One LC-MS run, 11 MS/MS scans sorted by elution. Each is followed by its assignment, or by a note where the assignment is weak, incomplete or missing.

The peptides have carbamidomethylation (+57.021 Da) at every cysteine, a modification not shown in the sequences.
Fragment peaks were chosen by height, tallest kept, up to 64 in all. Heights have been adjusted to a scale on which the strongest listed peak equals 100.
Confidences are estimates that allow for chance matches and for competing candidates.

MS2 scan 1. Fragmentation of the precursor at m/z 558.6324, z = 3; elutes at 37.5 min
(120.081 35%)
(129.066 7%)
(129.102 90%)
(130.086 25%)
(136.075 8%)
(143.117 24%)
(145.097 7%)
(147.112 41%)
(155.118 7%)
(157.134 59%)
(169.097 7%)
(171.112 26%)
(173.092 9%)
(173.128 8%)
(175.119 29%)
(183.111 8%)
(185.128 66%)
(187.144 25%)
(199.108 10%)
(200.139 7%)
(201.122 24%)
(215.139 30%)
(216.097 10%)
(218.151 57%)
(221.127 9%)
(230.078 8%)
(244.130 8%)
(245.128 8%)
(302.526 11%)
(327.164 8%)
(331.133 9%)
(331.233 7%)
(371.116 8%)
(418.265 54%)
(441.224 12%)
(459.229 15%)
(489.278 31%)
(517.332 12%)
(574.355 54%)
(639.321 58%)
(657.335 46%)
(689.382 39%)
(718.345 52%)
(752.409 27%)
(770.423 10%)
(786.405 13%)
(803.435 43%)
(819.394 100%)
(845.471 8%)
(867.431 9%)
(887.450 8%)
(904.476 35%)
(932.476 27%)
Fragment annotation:
y1	147.112
y2	218.151
y3	331.233
y4	418.265
y5	517.332
y6	574.355
y7	689.382
y8	803.435
y9	904.476
b4	459.229
b6	657.335
b7	770.423
y1-H2O	129.102
y1-NH3	130.086
y2-H2O	200.139
y2-NH3	201.122
y8-NH3	786.405
y9-NH3	887.450
b4-H2O	441.224
b6-H2O	639.321
b7-H2O	752.409
internal GA	129.066
internal IA-CO	157.134
internal AP	169.097
internal PT-CO	171.112
internal IA	185.128
internal TI-CO	187.144
internal PT	199.108
internal TI	215.139
internal TN	216.097
internal ND	230.078
internal GVS	244.130
internal GAPT	327.164
Possible peptides:
1. KW[Oxidation]GAPTITNDGVSIAK [0.70]

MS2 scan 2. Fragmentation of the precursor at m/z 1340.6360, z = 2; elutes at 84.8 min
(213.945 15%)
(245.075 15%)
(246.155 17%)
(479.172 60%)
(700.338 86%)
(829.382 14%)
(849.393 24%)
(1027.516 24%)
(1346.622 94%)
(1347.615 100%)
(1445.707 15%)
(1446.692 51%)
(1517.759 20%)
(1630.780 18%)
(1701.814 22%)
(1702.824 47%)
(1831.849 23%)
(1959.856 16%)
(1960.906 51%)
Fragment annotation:
y2	246.155
y7	700.338
y8	829.382
y10	1027.516
y13	1346.622
y14	1445.707
y16	1630.780
y17	1701.814
b4	479.172
b7	849.393
internal DE	245.075
y13 13C	1347.615
y17 13C	1702.824
Possible peptides:
1. SFDEIKEEANAVGFDVVEGPNGEAR with an M+1 precursor [0.90]

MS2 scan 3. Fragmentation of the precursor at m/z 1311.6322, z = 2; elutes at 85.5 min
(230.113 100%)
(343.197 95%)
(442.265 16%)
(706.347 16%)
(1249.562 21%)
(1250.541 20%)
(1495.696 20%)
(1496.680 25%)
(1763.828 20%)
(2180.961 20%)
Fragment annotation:
y6	706.347
y11	1249.562
y13	1495.696
b2	230.113
b3	343.197
b4	442.265
Possible peptides:
1. TQLVSGDTGPAVFVDFGHSPDAFEK with an M+1 precursor [0.90]

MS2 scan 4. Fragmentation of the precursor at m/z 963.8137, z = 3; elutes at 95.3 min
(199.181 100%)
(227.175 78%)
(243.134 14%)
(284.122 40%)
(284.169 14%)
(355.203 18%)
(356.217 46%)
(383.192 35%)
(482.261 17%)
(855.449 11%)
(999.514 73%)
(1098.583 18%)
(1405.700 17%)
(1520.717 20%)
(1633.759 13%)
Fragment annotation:
y2	284.169
y3	355.203
y11	999.514
y12	1098.583
y14	1405.700
y15	1520.717
b2	227.175
b3	356.217
a2	199.181
internal IE	243.134
internal EPG	284.122
internal PGEV	383.192
internal PGEVV	482.261
Possible peptides:
1. IIEMASEPGEVVLDCFVGSGTTAAVAHK with an M+1 precursor [0.90]

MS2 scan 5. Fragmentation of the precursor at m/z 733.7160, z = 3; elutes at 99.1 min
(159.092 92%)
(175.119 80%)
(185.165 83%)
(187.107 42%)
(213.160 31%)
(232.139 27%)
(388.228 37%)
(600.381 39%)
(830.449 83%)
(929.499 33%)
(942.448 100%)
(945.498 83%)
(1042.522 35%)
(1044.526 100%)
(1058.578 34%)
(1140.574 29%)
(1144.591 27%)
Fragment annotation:
y1	175.119
y4	388.228
y6	600.381
y9	929.499
y10	1044.526
b8	942.448
internal IV-CO	185.165
internal IV	213.160
imm. W	159.092
Possible peptides:
1. ERLDGQWGIVDVDDVIAAAR with an M+1 precursor [0.90]

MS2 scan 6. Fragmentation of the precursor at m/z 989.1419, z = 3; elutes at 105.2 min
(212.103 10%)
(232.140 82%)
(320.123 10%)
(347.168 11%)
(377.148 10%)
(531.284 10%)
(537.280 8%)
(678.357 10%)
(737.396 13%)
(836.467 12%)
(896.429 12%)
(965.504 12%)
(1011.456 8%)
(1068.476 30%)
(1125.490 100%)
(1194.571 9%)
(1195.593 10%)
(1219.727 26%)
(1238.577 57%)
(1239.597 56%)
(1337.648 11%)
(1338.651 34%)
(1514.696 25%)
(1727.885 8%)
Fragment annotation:
y2	232.140
y3	347.168
y5	531.284
y6	678.357
y8	896.429
y9	1011.456
y10	1068.476
y11	1125.490
y12	1238.577
y13	1337.648
b6	537.280
b8	737.396
b9	836.467
b10	965.504
b13	1194.571
b3-H2O	212.103
internal GFD	320.123
internal DGGF	377.148
y13 13C	1338.651
Possible peptides:
1. ASAVAHSLVEDGGFDGLVIGGDSMFALDGR with an M+2 precursor [0.99]

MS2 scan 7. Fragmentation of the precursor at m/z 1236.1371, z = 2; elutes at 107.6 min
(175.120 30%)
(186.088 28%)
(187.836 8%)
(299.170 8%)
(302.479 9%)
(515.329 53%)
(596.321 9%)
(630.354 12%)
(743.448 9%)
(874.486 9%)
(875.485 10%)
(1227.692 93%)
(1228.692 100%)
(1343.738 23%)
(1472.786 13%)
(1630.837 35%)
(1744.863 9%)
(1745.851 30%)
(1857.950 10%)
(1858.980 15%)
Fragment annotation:
y1	175.120
y4	515.329
y5	630.354
y6	743.448
y7	874.486
y10	1227.692
y15	1744.863
y16	1857.950
b2	186.088
b3	299.170
y7 13C	875.485
y10 13C	1228.692
y15 13C	1745.851
Possible peptides:
1. ANINSLLDSAEDPQKMIDQLVR with an M+1 precursor [0.85]

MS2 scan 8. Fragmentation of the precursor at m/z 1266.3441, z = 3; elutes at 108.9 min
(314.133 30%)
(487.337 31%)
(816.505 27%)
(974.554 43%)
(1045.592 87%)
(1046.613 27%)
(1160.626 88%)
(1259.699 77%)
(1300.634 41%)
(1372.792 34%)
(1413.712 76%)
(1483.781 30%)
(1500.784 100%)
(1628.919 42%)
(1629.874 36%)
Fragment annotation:
y4	487.337
y7	816.505
y9	974.554
y10	1045.592
y11	1160.626
y12	1259.699
y13	1372.792
y15	1628.919
b12	1300.634
b13	1413.712
b14	1500.784
internal SPE	314.133
Possible peptides:
1. IANSQEKDATELISPESVAALQQLVDAGTLTDKLAR with an M+1 precursor [0.85]

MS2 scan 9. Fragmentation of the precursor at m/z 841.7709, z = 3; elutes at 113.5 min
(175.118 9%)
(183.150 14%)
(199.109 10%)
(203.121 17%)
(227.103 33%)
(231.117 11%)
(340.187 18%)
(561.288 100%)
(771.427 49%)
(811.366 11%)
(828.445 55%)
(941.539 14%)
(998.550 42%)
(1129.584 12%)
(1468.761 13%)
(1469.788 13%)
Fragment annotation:
y5	561.288
y7	771.427
y8	828.445
y9	941.539
y10	998.550
y11	1129.584
y14	1468.761
internal PE-CO	199.109
internal PE	227.103
internal PEI	340.187
Possible peptides:
1. M[Oxidation]VSFAFAGVQPEIMGIGPIPSTEK with an M+1 precursor [0.75]
2. MVSFAFAGVQPEIM[Oxidation]GIGPIPSTEK with an M+1 precursor [0.15]
Too few site-determining ions to place the modification firmly.

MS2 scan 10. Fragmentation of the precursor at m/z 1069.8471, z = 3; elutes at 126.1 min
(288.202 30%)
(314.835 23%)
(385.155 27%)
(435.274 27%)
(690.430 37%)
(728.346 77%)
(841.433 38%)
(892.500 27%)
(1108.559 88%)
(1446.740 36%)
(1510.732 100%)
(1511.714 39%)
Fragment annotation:
y2	288.202
y3	435.274
y6	690.430
y8	892.500
y10	1108.559
y14	1510.732
b7-NH3	728.346
b8-NH3	841.433
Possible peptides:
1. QFNAGNIISDEVFFNPGTM[Oxidation]SESDIAAFLR with an M+1 precursor [0.55]

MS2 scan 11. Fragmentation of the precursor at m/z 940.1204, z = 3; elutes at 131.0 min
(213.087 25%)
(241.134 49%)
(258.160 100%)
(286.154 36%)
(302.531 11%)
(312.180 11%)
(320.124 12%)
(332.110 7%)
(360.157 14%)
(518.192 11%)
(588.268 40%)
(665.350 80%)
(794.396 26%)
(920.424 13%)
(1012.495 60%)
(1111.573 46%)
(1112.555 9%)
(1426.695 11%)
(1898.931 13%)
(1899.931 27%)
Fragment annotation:
y2	312.180
y5	665.350
y6	794.396
y8	1012.495
y9	1111.573
y12	1426.695
y16	1898.931
b2	286.154
b8	920.424
a2	258.160
internal PD	213.087
internal DFG	320.124
internal SED	332.110
internal PDF	360.157
internal PDFLD	588.268
y16 13C	1899.931
Possible peptides:
1. WVSEDFGVPDFLDSLVAFQ[Deamidated]PQQHR [0.90]

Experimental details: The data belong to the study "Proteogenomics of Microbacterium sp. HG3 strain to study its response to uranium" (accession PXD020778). The biological source of the sample is Microbacterium sp. Sample conditions: strain: HG3. Proteolytic enzyme: trypsin. The data come from Q Exactive HF.